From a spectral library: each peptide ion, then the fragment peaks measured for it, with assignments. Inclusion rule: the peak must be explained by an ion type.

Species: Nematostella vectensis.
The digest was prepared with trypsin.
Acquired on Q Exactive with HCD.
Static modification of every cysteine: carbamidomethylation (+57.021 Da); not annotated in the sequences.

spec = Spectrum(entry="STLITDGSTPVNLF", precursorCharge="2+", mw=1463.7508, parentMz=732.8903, peak_mz=[120.081,166.087,171.078,189.088,261.161,279.171,284.162,302.173,311.173,387.261,412.221,415.259,424.258,572.316,589.340,690.387,775.385,858.422], rel_int=[100,19,9,12,7,18,61,30,35,8,10,14,15,12,23,8,7,12], annotation=["F immonium","y1","b2-H2O","b2","y2-H2O","y2","b3-H2O","b3","int PVN","a4","int TPVN","b4","int PVNL","y5-NH3","y5","y6","b8","b9-H2O"])
Posterior probability: 0.99

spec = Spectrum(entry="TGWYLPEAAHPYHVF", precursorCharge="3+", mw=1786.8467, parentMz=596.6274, peak_mz=[131.082,136.076,159.077,159.092,166.086,199.108,216.114,227.103,237.136,244.109,249.160,265.156,277.157,283.144,298.140,322.156,345.157,350.151,369.178,398.183,402.215,407.173,497.251,506.237,508.219,584.284,640.826,662.331,799.388,941.464,1167.560], rel_int=[11,30,12,100,6,5,3,8,3,11,17,7,4,5,6,13,19,8,4,6,5,5,6,11,5,38,8,13,3,4,18], annotation=["a2","Y immonium","b2","W immonium","y1","int PE-CO","int GW-CO","int PE","int HV","int GW","int YL-CO","y2","int YL","y4^2+","int PEA","int WY-CO","b3","int WY","int PEAA","int HPY","y3","int GWY","int PYHV","int PEAAH","b4","y10^2+","y11^2+","y5","y6","y8","y10"])
Posterior probability: 0.99

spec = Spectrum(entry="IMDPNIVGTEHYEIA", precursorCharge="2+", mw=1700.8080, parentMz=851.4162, peak_mz=[136.076,203.140,217.138,245.133,325.188,327.132,360.160,424.257,440.212,571.261,632.306,671.842,684.344,783.409,919.420,1018.485,1245.619,1342.669,1457.701], rel_int=[24,19,100,37,54,31,55,13,22,34,25,21,29,12,45,54,11,40,26], annotation=["Y immonium","y2","a2","b2","int PNI","int DPN","b3","int PNIV","int DPNI","b5","y5","y12^2+","b6","b7","y8","y9","y11","y12","y13"])
Posterior probability: 0.99